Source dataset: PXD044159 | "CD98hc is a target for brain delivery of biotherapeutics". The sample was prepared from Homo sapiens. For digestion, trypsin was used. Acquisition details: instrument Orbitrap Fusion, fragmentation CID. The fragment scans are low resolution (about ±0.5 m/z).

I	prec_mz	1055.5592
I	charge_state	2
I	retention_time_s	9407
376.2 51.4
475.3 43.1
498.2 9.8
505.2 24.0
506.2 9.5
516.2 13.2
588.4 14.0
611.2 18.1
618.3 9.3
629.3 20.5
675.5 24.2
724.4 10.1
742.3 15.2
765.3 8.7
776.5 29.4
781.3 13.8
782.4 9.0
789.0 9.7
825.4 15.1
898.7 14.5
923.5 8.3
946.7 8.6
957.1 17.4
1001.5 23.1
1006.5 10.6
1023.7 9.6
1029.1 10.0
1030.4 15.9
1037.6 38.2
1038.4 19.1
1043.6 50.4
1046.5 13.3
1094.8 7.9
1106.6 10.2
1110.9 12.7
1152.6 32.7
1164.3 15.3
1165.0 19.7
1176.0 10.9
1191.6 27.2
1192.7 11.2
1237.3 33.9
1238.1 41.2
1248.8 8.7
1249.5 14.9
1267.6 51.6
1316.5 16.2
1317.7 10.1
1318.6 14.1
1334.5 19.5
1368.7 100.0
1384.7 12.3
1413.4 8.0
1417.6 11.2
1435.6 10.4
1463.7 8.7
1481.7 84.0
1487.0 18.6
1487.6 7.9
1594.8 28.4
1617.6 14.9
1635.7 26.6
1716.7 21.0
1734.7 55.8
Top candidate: EASDIILTDDNFTSIVK(tmt)
Confidence: 99%
Chemical formula: C90[13C]4H153N20[15N]O33 | Theoretical neutral mass: 2109.1044 Da | Precursor mass error: -0.3 ppm | Bond coverage: 12 of 16 | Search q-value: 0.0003 | Neutral mass: 2109.104 Da | Residues whose order the peaks leave open: E1-I5
Identified fragments: 1368.7 (y10); 1481.7 (y11); 1734.7 (b16); 1267.6 (y9); 376.2 (y1); 475.3 (y2); 1037.6 (y7); 1152.6 (y8); 776.5 (y5); 1594.8 (y12); 1635.7 (b15); 675.5 (y4); 1716.7 (b16-H2O); 629.3 (b6); 1334.5 (b12); 1038.4 (y7 13C); 611.2 (b6-H2O); 1316.5 (b12-H2O); 742.3 (b7); 825.4 (b8-H2O); 588.4 (y3); 1046.5 (precursor-H2O^2); 516.2 (b5); 1417.6 (b13-H2O); 1435.6 (b13); 724.4 (b7-H2O); 498.2 (b5-H2O); 1463.7 (y11-H2O); 923.5 (y6)